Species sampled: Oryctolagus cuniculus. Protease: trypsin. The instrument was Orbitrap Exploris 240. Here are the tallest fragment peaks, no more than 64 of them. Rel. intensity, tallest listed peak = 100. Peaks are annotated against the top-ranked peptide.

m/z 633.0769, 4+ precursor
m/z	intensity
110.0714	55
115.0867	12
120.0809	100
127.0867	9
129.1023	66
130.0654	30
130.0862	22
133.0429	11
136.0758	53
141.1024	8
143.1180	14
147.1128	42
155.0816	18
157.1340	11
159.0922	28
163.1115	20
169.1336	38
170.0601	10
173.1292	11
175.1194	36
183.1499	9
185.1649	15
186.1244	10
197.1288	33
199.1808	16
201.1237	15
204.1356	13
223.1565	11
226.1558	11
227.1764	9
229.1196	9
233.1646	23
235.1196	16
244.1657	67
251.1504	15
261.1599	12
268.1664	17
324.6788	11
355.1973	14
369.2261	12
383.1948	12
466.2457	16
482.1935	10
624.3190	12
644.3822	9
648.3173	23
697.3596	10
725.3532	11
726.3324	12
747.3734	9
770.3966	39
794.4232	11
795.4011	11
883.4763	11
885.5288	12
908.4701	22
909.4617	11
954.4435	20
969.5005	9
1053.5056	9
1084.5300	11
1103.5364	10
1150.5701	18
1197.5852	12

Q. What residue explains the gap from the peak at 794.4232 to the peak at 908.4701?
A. A residue mass of 114.0429, that of asparagine (N), matches the observed gap of 114.0469.

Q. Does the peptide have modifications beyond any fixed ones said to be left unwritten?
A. No modification to report.

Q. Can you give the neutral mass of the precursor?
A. In daltons, 2528.278, from (m/z − 1.00728) × 4.

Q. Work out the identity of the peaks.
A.
y1 147.1128
y2 244.1657
y6 725.3532
y8 969.5005
y9 1084.5300
y10 1197.5852
y12 2+ 697.3596
b2 261.1599
b5 624.3190
b7 794.4232
b8 908.4701
y1-H2O 129.1023
y1-NH3 130.0862
y2-H2O 226.1558
y4-H2O 2+ 235.1196
a2 233.1646
H immonium 110.0714
F immonium 120.0809

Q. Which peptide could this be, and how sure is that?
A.
1) LFPHEVANVEPVLDMITHQDPK: 0.99

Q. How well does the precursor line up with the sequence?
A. Against the calculated m/z of 633.0756, the error is +2.0 ppm.

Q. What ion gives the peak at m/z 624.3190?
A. m/z 624.3190 is b5: the first 5 residues (LFPHE), charge 1+.

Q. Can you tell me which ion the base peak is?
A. Ion: F immonium. m/z: 120.0809. Corresponds to the immonium ion of phenylalanine.